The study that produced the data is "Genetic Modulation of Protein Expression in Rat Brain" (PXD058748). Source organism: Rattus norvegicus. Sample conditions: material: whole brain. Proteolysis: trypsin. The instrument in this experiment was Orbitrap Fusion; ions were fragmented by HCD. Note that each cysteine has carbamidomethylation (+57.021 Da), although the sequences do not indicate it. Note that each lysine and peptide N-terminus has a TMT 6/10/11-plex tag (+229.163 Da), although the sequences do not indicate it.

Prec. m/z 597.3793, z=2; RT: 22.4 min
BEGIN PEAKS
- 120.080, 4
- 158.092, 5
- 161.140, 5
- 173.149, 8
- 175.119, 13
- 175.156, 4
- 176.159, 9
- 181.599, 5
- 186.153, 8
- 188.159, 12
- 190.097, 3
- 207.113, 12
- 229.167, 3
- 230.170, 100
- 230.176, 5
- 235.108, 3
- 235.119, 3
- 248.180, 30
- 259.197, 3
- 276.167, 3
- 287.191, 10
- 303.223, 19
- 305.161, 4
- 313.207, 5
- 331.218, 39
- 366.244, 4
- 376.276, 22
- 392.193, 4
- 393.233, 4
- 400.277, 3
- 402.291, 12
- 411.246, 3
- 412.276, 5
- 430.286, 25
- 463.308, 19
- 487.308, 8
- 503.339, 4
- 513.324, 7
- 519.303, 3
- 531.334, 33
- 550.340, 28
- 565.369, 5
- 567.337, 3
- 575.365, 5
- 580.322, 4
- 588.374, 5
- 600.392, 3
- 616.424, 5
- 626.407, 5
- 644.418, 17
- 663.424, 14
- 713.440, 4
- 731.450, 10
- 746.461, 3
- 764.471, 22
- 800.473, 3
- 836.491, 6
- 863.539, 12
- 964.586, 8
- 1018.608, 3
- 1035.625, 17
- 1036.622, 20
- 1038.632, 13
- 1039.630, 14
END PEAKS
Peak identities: {"y1": 376.276, "y2": 463.308, "y3": 550.340, "y4": 663.424, "y5": 764.471, "y6": 863.539, "b1": 331.218, "b2": 430.286, "b3": 531.334, "b4": 644.418, "b5": 731.450, "y5-H2O": 746.461, "b2-H2O": 412.276, "b3-H2O": 513.324, "b4-H2O": 626.407, "b5-H2O": 713.440, "b6-H2O": 800.473, "a1": 303.223, "a2": 402.291, "a3": 503.339, "a4": 616.424, "p-H2O 2+": 588.374, "whole tag": 230.170}
First choice: TVTLSSK 0.80; alternatively TVTISSK 0.20
Leucine and isoleucine cannot be told apart here.
Observed mass: 1192.744 Da